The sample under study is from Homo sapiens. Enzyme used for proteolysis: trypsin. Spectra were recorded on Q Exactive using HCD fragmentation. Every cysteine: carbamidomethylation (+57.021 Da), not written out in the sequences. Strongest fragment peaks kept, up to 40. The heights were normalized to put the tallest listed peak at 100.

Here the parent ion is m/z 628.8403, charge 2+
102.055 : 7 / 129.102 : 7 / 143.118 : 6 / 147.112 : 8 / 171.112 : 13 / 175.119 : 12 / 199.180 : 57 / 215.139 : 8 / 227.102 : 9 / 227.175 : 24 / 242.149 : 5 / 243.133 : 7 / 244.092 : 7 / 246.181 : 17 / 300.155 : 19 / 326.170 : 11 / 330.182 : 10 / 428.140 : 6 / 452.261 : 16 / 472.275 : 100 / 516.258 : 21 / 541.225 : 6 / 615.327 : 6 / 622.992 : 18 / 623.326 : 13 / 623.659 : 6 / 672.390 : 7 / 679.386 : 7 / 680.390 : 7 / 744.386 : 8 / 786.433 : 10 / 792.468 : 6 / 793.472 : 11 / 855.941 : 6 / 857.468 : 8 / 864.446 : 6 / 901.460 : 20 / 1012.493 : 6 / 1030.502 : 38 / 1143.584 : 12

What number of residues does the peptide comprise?
Length: 11 residues.

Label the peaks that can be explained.
102.055: imm. E; 129.102: y1-18; 147.112: y1; 199.180: a2; 215.139: LE-28 internal; 227.102: PQ[+0.9840] internal; 227.175: b2; 243.133: LE internal; 246.181: y2; 326.170: PQ[+0.9840]V internal; 472.275: y4; 672.390: y6; 786.433: y7; 864.446: b8-18; 901.460: y8; 1012.493: y9-18; 1030.502: y9; 1143.584: y10

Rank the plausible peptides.
ILEDNSIPQ[+0.9840]VK
Chance of being right: 98%
Alternatives: nothing close

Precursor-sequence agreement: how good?
Taking 628.8403 as the calculated m/z, the error equals +0.1 ppm.